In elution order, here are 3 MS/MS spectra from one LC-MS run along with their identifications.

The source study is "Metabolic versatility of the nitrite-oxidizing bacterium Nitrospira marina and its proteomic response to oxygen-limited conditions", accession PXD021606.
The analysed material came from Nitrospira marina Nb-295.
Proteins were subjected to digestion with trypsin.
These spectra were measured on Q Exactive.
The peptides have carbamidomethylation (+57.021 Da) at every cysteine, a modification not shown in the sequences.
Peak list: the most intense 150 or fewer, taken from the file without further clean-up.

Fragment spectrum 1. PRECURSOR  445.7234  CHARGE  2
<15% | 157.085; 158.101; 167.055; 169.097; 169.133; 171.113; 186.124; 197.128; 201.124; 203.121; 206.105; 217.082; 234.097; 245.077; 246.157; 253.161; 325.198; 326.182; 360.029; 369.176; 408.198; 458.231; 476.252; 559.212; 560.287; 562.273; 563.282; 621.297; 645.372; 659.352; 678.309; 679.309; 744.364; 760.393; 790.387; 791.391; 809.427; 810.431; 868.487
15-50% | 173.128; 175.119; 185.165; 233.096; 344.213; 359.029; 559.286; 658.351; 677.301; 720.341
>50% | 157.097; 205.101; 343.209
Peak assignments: 175.119 (y1 +R), 246.157 (y2 +A), 343.209 (y3 +P), 458.231 (y4 +D), 559.286 (y5 +T), 658.351 (y6 +V), 233.096 (b2 +TM), 325.198 (y3-H2O), 326.182 (y3-NH3), 205.101 (a2), 169.097 (PA internal), 173.128 (VT-CO internal), 201.124 (VT internal), 217.082 (TD internal), 206.105 (a2 13C), 234.097 (b2 13C), 344.213 (y3 13C), 560.287 (y5 13C), 659.352 (y6 13C)
Call: TMVTDPAR
Reliability: near certain, 99%
PTMs: none
Elemental formula: C36H63N11O13S
Precursor mass error: -0.6 ppm
Order not fixed by the main ion series: T1-M2

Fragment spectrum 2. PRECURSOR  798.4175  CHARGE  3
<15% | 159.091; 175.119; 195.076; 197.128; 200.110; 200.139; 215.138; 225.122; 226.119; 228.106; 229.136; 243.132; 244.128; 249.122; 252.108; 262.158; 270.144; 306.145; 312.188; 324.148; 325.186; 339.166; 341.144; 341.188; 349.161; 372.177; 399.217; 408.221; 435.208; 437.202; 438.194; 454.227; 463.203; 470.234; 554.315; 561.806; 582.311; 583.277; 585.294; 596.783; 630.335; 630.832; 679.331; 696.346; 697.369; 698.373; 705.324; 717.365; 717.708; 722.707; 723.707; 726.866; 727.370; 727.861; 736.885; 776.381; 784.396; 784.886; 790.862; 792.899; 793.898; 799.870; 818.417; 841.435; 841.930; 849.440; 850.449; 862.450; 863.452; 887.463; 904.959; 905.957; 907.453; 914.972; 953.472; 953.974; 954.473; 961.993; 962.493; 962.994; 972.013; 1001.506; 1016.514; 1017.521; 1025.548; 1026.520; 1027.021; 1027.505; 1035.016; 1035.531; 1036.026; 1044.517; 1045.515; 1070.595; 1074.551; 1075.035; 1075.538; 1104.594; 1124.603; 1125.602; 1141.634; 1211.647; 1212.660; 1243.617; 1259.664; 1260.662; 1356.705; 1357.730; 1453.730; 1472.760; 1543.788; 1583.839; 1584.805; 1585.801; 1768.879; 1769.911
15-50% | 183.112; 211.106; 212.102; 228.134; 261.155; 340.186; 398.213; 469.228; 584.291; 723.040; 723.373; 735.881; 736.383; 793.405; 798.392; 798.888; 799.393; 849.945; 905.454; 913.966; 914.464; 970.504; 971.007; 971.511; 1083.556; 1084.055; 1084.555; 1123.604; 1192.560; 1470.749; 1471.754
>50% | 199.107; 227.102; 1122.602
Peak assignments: 261.155 (y2 +NK), 398.213 (y3 +H), 584.291 (y4 +W), 697.369 (y5 +I), 1025.548 (y8 +NLT), 1122.602 (y9 +P), 561.806 (y9(2+)), 1259.664 (y10 +H), 630.335 (y10(2+)), 1470.749 (y12 +PN), 735.881 (y12(2+)), 1584.805 (y13 +N), 792.899 (y13(2+)), 849.440 (y14(2+) +I), 913.966 (y15(2+) +E), 970.504 (y16(2+) +I), 1035.016 (y17(2+) +E), 1083.556 (y18(2+) +P), 722.707 (y18(3+)), 228.134 (b2 +IN), 325.186 (b3 +P), 454.227 (b4 +E), 696.346 (b6 +IE), 244.128 (y2-NH3), 1104.594 (y9-H2O), 1453.730 (y12-NH3), 726.866 (y12-H2O(2+)), 727.370 (y12-NH3(2+)), 784.396 (y13-NH3(2+)), 904.959 (y15-H2O(2+)), 905.454 (y15-NH3(2+)), 961.993 (y16-NH3(2+)), 1026.520 (y17-NH3(2+)), 1074.551 (y18-H2O(2+)), 1075.035 (y18-NH3(2+)), 211.106 (b2-NH3), 437.202 (b4-NH3), 679.331 (b6-NH3), 200.139 (a2), 197.128 (LT-H2O internal), 199.107 (PE-CO internal), 212.102 (NP internal), 215.138 (LT internal), 225.122 (EI-H2O internal), 227.102 (PE internal), 243.132 (EI internal), 252.108 (NH internal), 340.186 (PEI internal), 341.144 (NPE internal), 349.161 (PNH internal), 372.177 (EIE internal), 463.203 (NPNH internal), 469.228 (PEIE internal), 582.311 (PEIEI internal), 159.091 (immonium W), 200.110 (PE-CO internal 13C), 228.106 (PE internal 13C), 229.136 (b2 13C), 262.158 (y2 13C), 341.188 (PEI internal 13C), 399.217 (y3 13C), 470.234 (PEIE internal 13C), 585.294 (y4 13C), 630.832 (y10(2+) 13C), 698.373 (y5 13C), 723.040 (y18(3+) 13C), 723.373 (y18(3+) 13C2), 723.707 (y18(3+) 13C3), 736.383 (y12(2+) 13C), 736.885 (y12(2+) 13C2), 793.405 (y13(2+) 13C), 849.945 (y14(2+) 13C), 850.449 (y14(2+) 13C2), 905.957 (y15-NH3(2+) 13C), 914.464 (y15(2+) 13C), 914.972 (y15(2+) 13C2), 962.493 (y16-NH3(2+) 13C), 962.994 (y16-NH3(2+) 13C2), 971.007 (y16(2+) 13C), 971.511 (y16(2+) 13C2), 972.013 (y16(2+) 13C3), 1027.021 (y17-NH3(2+) 13C), 1084.055 (y18(2+) 13C), 1084.555 (y18(2+) 13C2), 1123.604 (y9 13C), 1124.603 (y9 13C2), 1125.602 (y9 13C3), 1260.662 (y10 13C), 1471.754 (y12 13C), 1472.760 (y12 13C2), 1585.801 (y13 13C)
Call: INPEIEINPNHPNLTIWHNK
Reliability: near certain, 99%
PTMs: none
Elemental formula: C108H165N31O31
Precursor mass error: +0.8 ppm
Order not fixed by the main ion series: I1-N2, P9-N10, N13-T15, N19-K20

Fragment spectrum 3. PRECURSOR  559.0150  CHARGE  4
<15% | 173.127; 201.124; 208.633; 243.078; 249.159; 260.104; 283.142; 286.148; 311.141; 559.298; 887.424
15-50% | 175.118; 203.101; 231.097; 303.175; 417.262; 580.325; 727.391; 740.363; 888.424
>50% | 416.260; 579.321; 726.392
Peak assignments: 175.118 (y1 +R), 303.175 (y2 +Q), 416.260 (y3 +L), 208.633 (y3(2+)), 579.321 (y4 +Y), 726.392 (y5 +F), 260.104 (b2 +MQ), 286.148 (y2-NH3), 243.078 (b2-NH3), 173.127 (SL-CO internal), 201.124 (SL internal), 203.101 (ET-CO internal), 231.097 (ET internal), 417.262 (y3 13C), 580.325 (y4 13C), 727.391 (y5 13C)
Call: MQGSSLPEHETYFFYLQR
Reliability: very likely, 90%
PTMs: none
Elemental formula: C102H145N25O30S
Precursor mass error: -0.0 ppm
Order not fixed by the main ion series: M1-Q2, G3-F13